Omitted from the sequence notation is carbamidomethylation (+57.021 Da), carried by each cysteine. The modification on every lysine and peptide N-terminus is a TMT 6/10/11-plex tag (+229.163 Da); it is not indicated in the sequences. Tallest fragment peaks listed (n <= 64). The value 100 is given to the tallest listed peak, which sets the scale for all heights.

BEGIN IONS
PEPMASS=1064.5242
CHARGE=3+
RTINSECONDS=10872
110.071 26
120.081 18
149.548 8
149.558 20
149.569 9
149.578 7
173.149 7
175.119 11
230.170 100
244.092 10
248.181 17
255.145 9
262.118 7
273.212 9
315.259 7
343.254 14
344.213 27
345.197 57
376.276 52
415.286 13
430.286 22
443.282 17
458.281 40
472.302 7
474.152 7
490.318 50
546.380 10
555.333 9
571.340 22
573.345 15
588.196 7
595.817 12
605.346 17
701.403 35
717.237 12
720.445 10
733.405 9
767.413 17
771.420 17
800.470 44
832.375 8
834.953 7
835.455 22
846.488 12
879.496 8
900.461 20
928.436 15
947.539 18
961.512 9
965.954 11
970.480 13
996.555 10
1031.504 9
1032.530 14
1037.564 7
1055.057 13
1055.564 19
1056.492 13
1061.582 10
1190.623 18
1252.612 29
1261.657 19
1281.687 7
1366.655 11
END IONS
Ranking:
* LTEQVFNEAPGIHCNPVQGAMYSFPR | 0.99
Modified residues: only the fixed ones
Mass error: -0.7 ppm
Matched intensity: 40%
Bonds covered: 14 of 25
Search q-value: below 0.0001
Protein: Alanine aminotransferase 1 (PPP1R16A, A0A287BMB4)
Position in protein: 953-978
Protein's organism: Sus scrofa
Measured neutral mass: 3190.551 Da
Residues whose order the peaks leave open: T2-E3, P10-I12, H13-C14, P16-V17, G19-P25
Ion assignments:
- 110.071: Imm-H
- 120.081: Imm-F
- 175.119: y1
- 230.170: intact tag
- 255.145: y2-NH3
- 315.259: a1
- 343.254: b1
- 555.333: b3-H2O
- 573.345: b3
- 701.403: b4
- 800.470: b5
- 832.375: y14²⁺
- 928.436: y8
- 947.539: b6
- 965.954: y17²⁺
- 970.480: b15²⁺
- 1056.492: y9
- 1061.582: b7
- 1190.623: b8
- 1252.612: y11
- 1261.657: b9
- 1366.655: y12
Probable co-eluting peptide: NVQAEEMVEFSSGLK (2+), giving y1 376.276, b2 443.282, y3 546.380, b3 571.340, y5 720.445, b5 771.420, b6 900.461, y7 996.555, b7 1031.504

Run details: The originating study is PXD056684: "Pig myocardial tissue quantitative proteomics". Species sampled: Sus scrofa domesticus. Sample conditions: strain: Large White; material: myocardial tissue. enzyme=trypsin. Instrument and fragmentation method: Orbitrap Fusion, HCD.